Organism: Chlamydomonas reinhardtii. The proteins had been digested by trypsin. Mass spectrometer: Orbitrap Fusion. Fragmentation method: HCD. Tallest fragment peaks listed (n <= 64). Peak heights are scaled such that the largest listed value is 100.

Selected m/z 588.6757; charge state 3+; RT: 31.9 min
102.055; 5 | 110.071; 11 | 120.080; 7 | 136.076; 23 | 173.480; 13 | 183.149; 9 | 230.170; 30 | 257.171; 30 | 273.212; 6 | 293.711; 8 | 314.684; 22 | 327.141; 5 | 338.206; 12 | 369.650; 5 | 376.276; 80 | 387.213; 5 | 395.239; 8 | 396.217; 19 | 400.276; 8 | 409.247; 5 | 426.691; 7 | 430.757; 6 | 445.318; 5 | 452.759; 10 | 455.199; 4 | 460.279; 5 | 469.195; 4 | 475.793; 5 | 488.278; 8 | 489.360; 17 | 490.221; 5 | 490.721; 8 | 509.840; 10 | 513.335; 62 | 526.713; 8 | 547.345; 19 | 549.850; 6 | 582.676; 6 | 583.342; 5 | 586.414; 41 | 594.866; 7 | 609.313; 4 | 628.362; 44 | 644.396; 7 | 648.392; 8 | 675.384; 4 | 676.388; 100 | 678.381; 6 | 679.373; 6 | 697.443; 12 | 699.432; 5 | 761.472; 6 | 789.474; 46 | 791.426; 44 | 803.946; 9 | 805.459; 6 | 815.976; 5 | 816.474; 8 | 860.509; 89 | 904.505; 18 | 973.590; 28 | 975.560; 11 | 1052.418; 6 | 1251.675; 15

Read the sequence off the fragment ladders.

Taking the precursor at m/z 588.6757 with its charge of 3+, we get a neutral mass of 1763.005 Da.

Beginning at water plus a proton (19.018), read the y ions from the C-terminus:
y1 376.276: +357.258 = K(+229.16)
y2 513.335: +137.059 = H
y3 628.362: +115.027 = D
y4 791.426: +163.064 = Y
y5 904.505: +113.079 = L/I
Gap between the last y ion and the whole peptide (MH+): 859.51 = a stretch of undetermined residues

b ladder, starting at 1.007 for a proton, read from the N-terminus:
b2 400.276: +399.269 = tentatively A + V, or G + L/I, after taking off the terminal +229.16, order unknown
b3 547.345: +147.069 = F
b4 676.388: +129.043 = E
b5 789.474: +113.086 = L/I
b6 860.509: +71.035 = A
b7 973.590: +113.081 = L/I
b9 1251.675: +278.085 = tentatively D + Y, or M + M(+15.99), order unknown
Step from the last b ion to MH+ less water: 494.33 = tentatively H + K(+229.16), order unknown

The steps fix <gap 399.269>FELALYDHK[TMT6plex], where a mass stands for residues that they leave open. Leu and Ile weigh the same, so both are written L.

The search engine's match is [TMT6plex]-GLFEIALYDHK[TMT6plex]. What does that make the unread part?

[TMT6plex]-GL accounts for the 399.269 gap (calc. 399.268).
Whole peptide: calculated 1763.002 Da, measured 1763.005.

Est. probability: 0.99
Peak assignments: 376.276 is y1 | 513.335 is y2 | 257.171 is y2^2 | 628.362 is y3 | 314.684 is y3^2 | 791.426 is y4 | 396.217 is y4^2 | 904.505 is y5 | 452.759 is y5^2 | 488.278 is y6^2 | 400.276 is b2 | 547.345 is b3 | 676.388 is b4 | 789.474 is b5 | 860.509 is b6 | 973.590 is b7 | 1251.675 is b9 | 387.213 is y4-H2O^2 | 648.392 is a4 | 761.472 is a5 | 582.676 is parent-H2O^3 | 102.055 is imm(E) | 110.071 is imm(H) | 120.080 is imm(F) | 136.076 is imm(Y) | 230.170 is intact tag